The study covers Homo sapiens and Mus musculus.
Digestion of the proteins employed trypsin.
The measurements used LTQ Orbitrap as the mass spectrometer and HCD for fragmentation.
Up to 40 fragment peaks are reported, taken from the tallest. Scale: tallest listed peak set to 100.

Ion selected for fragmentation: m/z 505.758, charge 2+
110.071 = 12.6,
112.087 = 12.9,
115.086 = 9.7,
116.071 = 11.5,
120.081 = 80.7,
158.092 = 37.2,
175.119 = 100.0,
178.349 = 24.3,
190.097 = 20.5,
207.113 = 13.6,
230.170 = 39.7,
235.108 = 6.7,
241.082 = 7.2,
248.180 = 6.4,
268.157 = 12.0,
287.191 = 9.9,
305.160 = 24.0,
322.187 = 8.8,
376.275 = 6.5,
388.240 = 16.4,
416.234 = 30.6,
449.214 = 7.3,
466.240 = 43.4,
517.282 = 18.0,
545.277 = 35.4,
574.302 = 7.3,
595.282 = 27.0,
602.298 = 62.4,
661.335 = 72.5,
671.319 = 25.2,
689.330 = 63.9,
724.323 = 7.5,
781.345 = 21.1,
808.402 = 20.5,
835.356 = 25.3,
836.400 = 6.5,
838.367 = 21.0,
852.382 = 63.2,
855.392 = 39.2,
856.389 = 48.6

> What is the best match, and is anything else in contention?
(+229.16)-GEEGSFR, very strong, 99%

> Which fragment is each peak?
112.087 = imm(R-NH3) | 120.081 = imm(F) | 158.092 = y1-NH3 | 175.119 = y1 | 207.113 = internal SF-CO | 230.170 = whole tag | 235.108 = internal SF | 287.191 = b1 | 305.160 = y2-NH3 | 322.187 = y2 | 388.240 = a2 | 416.234 = b2 | 449.214 = y4-NH3 | 466.240 = y4 | 517.282 = a3 | 545.277 = b3 | 574.302 = a4 | 595.282 = y5 | 602.298 = b4 | 661.335 = a5 | 671.319 = b5-H2O | 689.330 = b5 | 724.323 = y6 | 808.402 = a6 | 836.400 = b6

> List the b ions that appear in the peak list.
b1, b2, b3, b4, b5 and b6.